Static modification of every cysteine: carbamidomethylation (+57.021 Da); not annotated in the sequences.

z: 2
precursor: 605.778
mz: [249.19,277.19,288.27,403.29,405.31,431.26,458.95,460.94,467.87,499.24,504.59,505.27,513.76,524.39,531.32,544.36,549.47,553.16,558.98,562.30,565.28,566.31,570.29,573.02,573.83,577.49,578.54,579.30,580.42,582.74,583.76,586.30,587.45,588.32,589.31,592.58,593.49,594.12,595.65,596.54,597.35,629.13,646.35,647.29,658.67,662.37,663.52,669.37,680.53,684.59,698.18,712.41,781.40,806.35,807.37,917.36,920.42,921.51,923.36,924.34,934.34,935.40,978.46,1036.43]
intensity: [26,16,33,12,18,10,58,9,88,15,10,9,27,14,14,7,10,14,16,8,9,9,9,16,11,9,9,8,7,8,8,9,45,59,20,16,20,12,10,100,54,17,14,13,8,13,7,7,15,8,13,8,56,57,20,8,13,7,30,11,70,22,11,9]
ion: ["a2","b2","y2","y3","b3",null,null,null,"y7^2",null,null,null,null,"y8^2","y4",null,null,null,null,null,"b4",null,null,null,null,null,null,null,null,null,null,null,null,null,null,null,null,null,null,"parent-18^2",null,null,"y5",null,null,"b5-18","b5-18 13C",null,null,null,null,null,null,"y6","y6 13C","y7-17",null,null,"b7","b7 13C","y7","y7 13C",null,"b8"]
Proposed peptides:
* YIQCDQDIR (prob. 99%)
Modifications: only the fixed ones
Chemical formula: C50H79N15O18S
Bonds covered: 8 of 8
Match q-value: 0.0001
Precursor neutral mass: 1209.541 Da
Residues the ladder does not order: none

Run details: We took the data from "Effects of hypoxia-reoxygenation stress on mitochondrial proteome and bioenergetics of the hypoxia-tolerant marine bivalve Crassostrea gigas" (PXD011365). In terms of species, the sample is from Magallana gigas. The digest was prepared with trypsin. The fragment scans are low resolution (about ±0.5 m/z).